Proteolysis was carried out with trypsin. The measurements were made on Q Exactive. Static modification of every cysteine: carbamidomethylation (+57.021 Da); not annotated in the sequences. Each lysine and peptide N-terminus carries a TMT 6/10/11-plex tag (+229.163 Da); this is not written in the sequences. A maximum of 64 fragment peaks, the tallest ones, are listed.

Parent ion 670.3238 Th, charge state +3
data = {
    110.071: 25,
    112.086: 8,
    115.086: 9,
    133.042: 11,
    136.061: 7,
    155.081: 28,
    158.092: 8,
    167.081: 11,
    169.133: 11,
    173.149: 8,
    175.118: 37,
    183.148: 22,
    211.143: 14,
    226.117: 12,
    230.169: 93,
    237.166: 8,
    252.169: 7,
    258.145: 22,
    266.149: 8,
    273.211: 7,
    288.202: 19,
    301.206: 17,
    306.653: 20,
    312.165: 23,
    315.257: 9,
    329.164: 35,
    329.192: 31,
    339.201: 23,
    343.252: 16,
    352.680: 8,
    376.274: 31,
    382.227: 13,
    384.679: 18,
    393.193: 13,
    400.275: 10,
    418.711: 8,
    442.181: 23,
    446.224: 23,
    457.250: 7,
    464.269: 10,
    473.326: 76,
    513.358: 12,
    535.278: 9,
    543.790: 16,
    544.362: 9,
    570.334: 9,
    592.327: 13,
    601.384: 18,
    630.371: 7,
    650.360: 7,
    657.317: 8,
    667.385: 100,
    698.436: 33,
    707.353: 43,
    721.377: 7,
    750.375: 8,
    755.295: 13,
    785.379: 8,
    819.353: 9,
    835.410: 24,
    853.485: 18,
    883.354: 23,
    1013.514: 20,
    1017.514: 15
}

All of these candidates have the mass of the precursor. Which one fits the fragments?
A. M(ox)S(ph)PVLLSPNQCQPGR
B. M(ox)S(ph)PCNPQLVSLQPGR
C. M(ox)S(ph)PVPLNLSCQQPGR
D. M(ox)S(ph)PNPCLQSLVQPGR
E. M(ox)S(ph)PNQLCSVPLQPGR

The answer is M(ox)S(ph)PNQLCSVPLQPGR, option E. A count of matched b and y ions gives 3 for A, 4 for B, 3 for C, 4 for D and 9 for E.

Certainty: almost certain, 99%
Assigned peaks: y1 = 175.12, y3 = 329.19, y4 = 457.25, y5 = 570.33, y6 = 667.39, y8 = 853.49, y9 = 1013.51, b4 = 755.30, b5 = 883.35, y1-17 = 158.09, y3-17 = 312.17, y6-17 = 650.36, b2-98 = 446.22, b4-98 = 657.32, b5-98 = 785.38, b5-64 = 819.35, internal-PLQ = 339.20, R-17 immonium = 112.09, C(cam) immonium = 133.04, intact tag = 230.17